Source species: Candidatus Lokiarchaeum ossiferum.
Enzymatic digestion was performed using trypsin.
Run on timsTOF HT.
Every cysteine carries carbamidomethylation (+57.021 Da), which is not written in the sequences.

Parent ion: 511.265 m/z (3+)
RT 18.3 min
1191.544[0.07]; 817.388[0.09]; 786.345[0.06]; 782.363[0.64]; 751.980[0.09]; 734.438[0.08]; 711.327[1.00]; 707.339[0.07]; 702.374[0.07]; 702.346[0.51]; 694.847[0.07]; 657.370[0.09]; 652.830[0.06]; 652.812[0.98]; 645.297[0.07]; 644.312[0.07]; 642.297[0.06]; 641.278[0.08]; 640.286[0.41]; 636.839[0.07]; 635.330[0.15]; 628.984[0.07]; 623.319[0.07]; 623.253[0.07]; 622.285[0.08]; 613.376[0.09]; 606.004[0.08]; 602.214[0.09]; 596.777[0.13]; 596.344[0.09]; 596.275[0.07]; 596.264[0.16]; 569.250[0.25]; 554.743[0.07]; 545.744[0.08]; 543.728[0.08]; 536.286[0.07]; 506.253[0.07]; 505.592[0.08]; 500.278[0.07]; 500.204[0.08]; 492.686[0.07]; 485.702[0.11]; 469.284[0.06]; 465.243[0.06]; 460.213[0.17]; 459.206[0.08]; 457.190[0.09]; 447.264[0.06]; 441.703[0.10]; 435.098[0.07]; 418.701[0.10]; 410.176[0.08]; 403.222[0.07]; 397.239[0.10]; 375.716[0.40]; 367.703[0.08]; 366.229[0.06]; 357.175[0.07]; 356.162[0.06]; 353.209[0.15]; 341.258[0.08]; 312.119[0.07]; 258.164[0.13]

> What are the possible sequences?
#1 KVITGNHAAAYACR | confident

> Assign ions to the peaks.
569.250 y4 | 640.286 y5 | 711.327 y6 | 356.162 y6^2 | 782.363 y7 | 460.213 y8^2 | 545.744 y10^2 | 1191.544 y11 | 596.275 y11^2 | 652.812 y12^2 | 702.346 y13^2 | 341.258 b3 | 613.376 b6 | 375.716 b7^2 | 623.253 y5-17 | 596.344 b6-17 | 505.592 parent-17^3 | 410.176 internal-TGNH

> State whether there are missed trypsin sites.
No cut occurred after K1, so the count is 1.